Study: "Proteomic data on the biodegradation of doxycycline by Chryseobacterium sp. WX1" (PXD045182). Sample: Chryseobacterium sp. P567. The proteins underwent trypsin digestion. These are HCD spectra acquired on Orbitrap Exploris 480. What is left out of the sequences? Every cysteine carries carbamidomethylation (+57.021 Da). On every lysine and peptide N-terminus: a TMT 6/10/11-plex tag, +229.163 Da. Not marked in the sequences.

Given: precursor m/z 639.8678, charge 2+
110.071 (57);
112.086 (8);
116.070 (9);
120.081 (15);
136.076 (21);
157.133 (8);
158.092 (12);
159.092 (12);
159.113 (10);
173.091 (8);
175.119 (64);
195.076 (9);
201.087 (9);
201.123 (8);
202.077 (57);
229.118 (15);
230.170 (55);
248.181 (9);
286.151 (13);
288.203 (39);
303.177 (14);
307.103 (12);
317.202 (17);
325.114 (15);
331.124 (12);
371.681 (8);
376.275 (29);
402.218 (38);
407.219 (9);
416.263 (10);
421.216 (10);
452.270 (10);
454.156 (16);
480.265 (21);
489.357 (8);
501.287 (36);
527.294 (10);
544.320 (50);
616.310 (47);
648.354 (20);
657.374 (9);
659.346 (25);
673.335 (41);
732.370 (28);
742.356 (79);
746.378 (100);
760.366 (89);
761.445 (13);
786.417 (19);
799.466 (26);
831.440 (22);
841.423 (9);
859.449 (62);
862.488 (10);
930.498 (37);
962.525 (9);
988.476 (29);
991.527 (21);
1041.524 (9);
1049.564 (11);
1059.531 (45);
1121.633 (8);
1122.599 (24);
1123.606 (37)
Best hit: SYPALTELR, 99%
Cleavages seen: 7 of 8
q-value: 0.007
Protein: Amino acid adenylation domain-containing protein (EG352_15500, A0AAD1DWC7)
Measured neutral mass: 1277.721 Da
Peaks accounted for:
110.071 (57) <?>;
112.086 (8) <Imm-R-NH3>;
116.070 (9) <?>;
120.081 (15) <?>;
136.076 (21) <Imm-Y>;
157.133 (8) <?>;
158.092 (12) <y1-NH3>;
159.092 (12) <?>;
159.113 (10) <?>;
173.091 (8) <?>;
175.119 (64) <y1>;
195.076 (9) <?>;
201.087 (9) <?>;
201.123 (8) <?>;
202.077 (57) <?>;
229.118 (15) <?>;
230.170 (55) <cleaved tag>;
248.181 (9) <?>;
286.151 (13) <?>;
288.203 (39) <y2>;
303.177 (14) <?>;
307.103 (12) <?>;
317.202 (17) <b1>;
325.114 (15) <?>;
331.124 (12) <?>;
371.681 (8) <?>;
376.275 (29) <?>;
402.218 (38) <?>;
407.219 (9) <?>;
416.263 (10) <?>;
421.216 (10) <?>;
452.270 (10) <a2>;
454.156 (16) <?>;
480.265 (21) <b2>;
489.357 (8) <?>;
501.287 (36) <?>;
527.294 (10) <?>;
544.320 (50) <?>;
616.310 (47) <?>;
648.354 (20) <b4>;
657.374 (9) <?>;
659.346 (25) <?>;
673.335 (41) <?>;
732.370 (28) <?>;
742.356 (79) <?>;
746.378 (100) <?>;
760.366 (89) <?>;
761.445 (13) <b5>;
786.417 (19) <?>;
799.466 (26) <y7>;
831.440 (22) <?>;
841.423 (9) <?>;
859.449 (62) <?>;
862.488 (10) <b6>;
930.498 (37) <?>;
962.525 (9) <y8>;
988.476 (29) <?>;
991.527 (21) <b7>;
1041.524 (9) <?>;
1049.564 (11) <?>;
1059.531 (45) <?>;
1121.633 (8) <?>;
1122.599 (24) <?>;
1123.606 (37) <?>